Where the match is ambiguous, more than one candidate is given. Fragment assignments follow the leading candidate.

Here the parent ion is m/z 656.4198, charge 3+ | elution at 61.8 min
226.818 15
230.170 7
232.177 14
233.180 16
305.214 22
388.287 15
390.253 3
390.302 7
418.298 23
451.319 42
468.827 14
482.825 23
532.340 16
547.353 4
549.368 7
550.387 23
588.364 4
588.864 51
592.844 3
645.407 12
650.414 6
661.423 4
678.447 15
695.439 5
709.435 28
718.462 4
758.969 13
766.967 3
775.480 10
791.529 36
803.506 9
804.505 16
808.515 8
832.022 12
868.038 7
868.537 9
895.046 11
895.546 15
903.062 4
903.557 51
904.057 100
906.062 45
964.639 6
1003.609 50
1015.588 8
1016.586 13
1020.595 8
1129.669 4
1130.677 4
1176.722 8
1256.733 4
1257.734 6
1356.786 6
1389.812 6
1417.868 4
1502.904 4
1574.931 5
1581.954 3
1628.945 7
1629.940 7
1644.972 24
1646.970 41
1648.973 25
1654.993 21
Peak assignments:
whole tag 305.214
a1 390.302
b1 418.298
y1 451.319
b3++ 482.825
b2 532.340
y2 550.387
b5++ 588.864
b6++ 645.407
prec-H2O+++ 650.414
y3-NH3 661.423
y3 678.447
b7++ 709.435
y7++ 718.462
b8++ 758.969
y8-NH3++ 766.967
y8++ 775.480
y4 791.529
b3 964.639
y6 1003.609
b5 1176.722
b7 1417.868
Candidate sequences: {"(+304.21)-LNK(+304.21)PDLQVK(+304.21)": "99%"}
Mods: a TMTpro tag on the N-terminus, a TMTpro tag on K3 and a TMTpro tag on K9
Chemical formula: C71[13C]21H158N16[15N]6O23
Precursor error: -1.1 ppm
Cleavages seen: 7 of 8

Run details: Digest: trypsin. Instrument of acquisition: Orbitrap Fusion Lumos.